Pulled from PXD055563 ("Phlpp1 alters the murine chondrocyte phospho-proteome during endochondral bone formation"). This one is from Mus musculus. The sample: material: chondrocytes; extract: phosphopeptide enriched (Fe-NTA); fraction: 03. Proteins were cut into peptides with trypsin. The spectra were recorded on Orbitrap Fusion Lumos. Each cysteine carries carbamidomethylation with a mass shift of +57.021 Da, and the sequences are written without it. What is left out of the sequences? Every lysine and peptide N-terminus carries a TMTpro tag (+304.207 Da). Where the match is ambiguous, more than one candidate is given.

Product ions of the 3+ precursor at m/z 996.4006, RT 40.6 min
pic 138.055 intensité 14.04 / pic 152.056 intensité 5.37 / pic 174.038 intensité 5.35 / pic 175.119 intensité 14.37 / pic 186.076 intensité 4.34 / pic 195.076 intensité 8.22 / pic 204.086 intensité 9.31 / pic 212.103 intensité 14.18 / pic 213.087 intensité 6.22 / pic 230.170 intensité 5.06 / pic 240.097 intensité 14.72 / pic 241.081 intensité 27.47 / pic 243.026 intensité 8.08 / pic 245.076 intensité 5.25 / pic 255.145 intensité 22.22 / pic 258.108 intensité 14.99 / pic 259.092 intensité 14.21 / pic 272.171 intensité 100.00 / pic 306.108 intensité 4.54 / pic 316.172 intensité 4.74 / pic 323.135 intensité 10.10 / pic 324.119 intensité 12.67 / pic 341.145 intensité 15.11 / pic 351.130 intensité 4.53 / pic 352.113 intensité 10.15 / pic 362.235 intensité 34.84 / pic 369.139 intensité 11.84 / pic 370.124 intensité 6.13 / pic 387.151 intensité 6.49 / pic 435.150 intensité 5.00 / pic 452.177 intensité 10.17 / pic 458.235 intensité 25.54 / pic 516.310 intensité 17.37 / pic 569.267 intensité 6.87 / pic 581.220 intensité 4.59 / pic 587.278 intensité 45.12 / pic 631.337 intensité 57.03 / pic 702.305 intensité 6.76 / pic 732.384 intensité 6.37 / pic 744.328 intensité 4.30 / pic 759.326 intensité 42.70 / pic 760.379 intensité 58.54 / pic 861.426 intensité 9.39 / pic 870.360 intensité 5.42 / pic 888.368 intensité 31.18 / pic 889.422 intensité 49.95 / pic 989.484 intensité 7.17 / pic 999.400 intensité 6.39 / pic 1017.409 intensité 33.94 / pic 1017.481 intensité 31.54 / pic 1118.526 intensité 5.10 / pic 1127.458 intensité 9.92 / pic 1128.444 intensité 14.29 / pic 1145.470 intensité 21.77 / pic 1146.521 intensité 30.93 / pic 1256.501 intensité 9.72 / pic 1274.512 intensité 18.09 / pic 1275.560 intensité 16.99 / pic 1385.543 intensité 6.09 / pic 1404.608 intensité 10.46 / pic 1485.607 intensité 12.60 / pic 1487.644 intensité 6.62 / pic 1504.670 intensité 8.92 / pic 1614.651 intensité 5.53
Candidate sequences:
1. GPGDEEQEEET[Phospho]QEQEEGDEGEPR	confident
Modified residues: phosphorylation on T11 | Calculated mass: 2986.1798 Da | Source protein: E3 ubiquitin-protein ligase RNF167 (Rnf167, Q91XF4) | Order not fixed by the main ion series: P2-G3, T11-Q12, G20-E21
Identified fragments:
* 175.119 = y1
* 272.171 = y2
* 458.235 = y4
* 587.278 = y5
* 702.305 = y6
* 759.326 = y7
* 888.368 = y8
* 1017.409 = y9
* 1145.470 = y10
* 1274.512 = y11
* 362.235 = b1
* 516.310 = b3
* 631.337 = b4
* 760.379 = b5
* 889.422 = b6
* 1017.481 = b7
* 1146.521 = b8
* 1275.560 = b9
* 1404.608 = b10
* 255.145 = y2-NH3
* 569.267 = y5-H2O
* 870.360 = y8-H2O
* 999.400 = y9-H2O
* 1127.458 = y10-H2O
* 1128.444 = y10-NH3
* 1256.501 = y11-H2O
* 1385.543 = y12-NH3
* 1485.607 = y13-H3PO4
* 1614.651 = y14-H3PO4
* 1487.644 = b11-H3PO4
* 732.384 = a5
* 861.426 = a6
* 989.484 = a7
* 1118.526 = a8
* 240.097 = internal EQ-H2O
* 241.081 = internal EE-H2O
* 245.076 = internal DE
* 258.108 = internal EQ
* 259.092 = internal EE
* 369.139 = internal EEQ-H2O
* 387.151 = internal EEQ